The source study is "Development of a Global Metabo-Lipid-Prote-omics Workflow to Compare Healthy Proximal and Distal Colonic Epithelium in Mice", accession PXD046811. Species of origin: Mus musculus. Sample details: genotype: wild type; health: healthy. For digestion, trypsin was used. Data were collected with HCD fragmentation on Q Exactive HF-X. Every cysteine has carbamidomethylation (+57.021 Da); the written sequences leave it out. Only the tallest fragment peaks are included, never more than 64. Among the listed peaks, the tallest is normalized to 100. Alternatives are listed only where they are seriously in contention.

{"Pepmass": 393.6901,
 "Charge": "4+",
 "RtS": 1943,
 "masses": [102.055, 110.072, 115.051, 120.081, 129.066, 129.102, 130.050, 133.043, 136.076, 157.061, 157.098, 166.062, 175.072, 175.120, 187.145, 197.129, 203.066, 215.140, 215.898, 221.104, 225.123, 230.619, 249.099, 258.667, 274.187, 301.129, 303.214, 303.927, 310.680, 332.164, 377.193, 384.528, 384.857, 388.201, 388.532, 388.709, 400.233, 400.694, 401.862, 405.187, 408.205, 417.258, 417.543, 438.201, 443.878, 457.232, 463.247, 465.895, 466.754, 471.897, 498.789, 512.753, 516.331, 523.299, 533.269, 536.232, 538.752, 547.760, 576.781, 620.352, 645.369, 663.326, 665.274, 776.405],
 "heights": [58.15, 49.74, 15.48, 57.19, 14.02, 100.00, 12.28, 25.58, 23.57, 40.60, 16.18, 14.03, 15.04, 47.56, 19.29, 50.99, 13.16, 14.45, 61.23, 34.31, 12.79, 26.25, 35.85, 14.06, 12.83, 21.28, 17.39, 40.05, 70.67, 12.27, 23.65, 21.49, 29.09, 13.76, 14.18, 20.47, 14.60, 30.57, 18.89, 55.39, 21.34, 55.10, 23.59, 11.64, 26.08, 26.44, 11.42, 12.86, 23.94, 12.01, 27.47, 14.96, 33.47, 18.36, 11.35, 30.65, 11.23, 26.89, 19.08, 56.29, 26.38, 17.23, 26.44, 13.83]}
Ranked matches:
1. ELCQQIHAECKR	95%
Modified residues: only the fixed ones | Chemical formula: C63H106N22O21S2 | Calculated mass: 1570.7344 Da | Error: -2.0 ppm | Explained intensity: 22% | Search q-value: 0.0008 | Source protein: ATP-dependent RNA helicase DDX42 (Ddx42, Q810A7) | Location: 337-348 | Taxon: Mus musculus | Measured neutral mass: 1570.731 Da
Fragment annotation: 102.055 = a1 | 110.072 = imm(H) | 133.043 = imm(C(cam)) | 175.120 = y1 | 215.140 = a2 | 225.123 = b2-18 | 303.214 = y2 | 332.164 = y5^2 | 400.694 = y6^2 | 443.878 = y10^3 | 457.232 = y7^2 | 463.247 = y3 | 512.753 = y8-17^2 | 576.781 = y9-17^2 | 663.326 = y5